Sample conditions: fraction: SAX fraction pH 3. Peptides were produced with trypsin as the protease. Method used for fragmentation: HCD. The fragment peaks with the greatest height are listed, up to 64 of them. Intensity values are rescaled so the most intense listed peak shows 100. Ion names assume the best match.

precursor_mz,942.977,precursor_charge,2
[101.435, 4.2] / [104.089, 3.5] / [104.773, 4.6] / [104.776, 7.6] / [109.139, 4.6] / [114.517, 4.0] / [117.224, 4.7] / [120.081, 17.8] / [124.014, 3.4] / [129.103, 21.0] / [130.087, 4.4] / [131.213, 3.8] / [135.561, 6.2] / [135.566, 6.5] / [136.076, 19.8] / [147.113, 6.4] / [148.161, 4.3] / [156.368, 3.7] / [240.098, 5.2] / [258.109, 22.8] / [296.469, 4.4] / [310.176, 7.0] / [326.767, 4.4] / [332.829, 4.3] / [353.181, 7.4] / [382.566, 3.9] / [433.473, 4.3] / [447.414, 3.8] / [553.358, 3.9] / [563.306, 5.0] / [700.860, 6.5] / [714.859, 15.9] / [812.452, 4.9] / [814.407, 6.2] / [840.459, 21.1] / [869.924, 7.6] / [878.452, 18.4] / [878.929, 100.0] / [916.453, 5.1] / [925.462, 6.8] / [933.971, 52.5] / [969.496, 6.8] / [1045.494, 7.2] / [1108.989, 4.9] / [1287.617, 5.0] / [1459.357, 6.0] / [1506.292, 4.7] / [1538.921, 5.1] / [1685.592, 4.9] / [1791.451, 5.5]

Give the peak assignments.
933.97 parent-18^2+, 258.11 b2, 840.46 b7, 129.10 y1-18, 136.08 imm Y, 878.45 y14^2+, 120.08 imm F, 714.86 b12^2+, 869.92 b14^2+, 353.18 b3-18, 1045.49 y8, 310.18 y2, 969.50 b8, 147.11 y1, 240.10 b2-18, 916.45 y7, 1287.62 y10, 563.31 b9^2+, 130.09 y1-17

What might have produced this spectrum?
EQLARLEERSSEFYK, 0.99

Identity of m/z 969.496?
m/z 969.496: b8, the first 8 residues (EQLARLEE), charge 1+.

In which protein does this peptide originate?
MICOS complex subunit Mic19 (Chchd3, Q9CRB9), residues 143 to 157.

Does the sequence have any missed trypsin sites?
2 missed, following R5 and R9.

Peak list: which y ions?
y1, y2, y7, y8, y10 and y14.